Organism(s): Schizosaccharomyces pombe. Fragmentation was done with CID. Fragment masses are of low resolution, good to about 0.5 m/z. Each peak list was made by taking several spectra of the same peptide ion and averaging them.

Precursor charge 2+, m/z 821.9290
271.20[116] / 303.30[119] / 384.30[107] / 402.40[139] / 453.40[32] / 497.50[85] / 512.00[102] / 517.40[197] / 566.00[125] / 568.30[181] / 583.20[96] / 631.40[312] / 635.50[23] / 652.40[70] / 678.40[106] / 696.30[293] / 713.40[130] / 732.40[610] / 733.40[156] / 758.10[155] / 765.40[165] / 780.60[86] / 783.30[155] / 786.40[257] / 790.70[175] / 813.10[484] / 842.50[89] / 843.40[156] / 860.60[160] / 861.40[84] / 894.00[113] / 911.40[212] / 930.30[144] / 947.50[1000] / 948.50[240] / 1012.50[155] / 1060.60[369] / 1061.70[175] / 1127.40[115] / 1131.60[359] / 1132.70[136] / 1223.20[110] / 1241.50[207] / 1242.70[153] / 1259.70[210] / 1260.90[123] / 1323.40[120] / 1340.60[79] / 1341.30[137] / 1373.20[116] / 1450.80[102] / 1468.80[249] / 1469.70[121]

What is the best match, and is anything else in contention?
1. AQAIQALSQTNDVQR (99%)

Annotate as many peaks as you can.
271.20 b3; 303.30 y2; 384.30 b4; 402.40 y3; 517.40 y4; 583.20 b6; 631.40 y5; 678.40 b7-H2O; 696.30 b7; 732.40 y6; 733.40 y6 isotope; 765.40 b8-H2O; 783.30 b8; 786.40 y14++; 813.10 precursor-H2O++; 842.50 y7-H2O; 843.40 y7-NH3; 860.60 y7; 861.40 y7 isotope; 911.40 b9; 947.50 y8; 948.50 y8 isotope; 1012.50 b10; 1060.60 y9; 1061.70 y9 isotope; 1131.60 y10; 1132.70 y10 isotope; 1259.70 y11; 1340.60 b13; 1450.80 b14-H2O; 1468.80 b14; 1469.70 b14 isotope

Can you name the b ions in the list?
b3, b4, b6, b7, b8, b9, b10, b13 and b14.

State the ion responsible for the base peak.
m/z 947.50 is labelled y8, which refers to the last 8 residues (SQTNDVQR), charge 1+.

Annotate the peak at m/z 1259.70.
Ion y11 is the peak at m/z 1259.70: the last 11 residues (QALSQTNDVQR), charge 1+.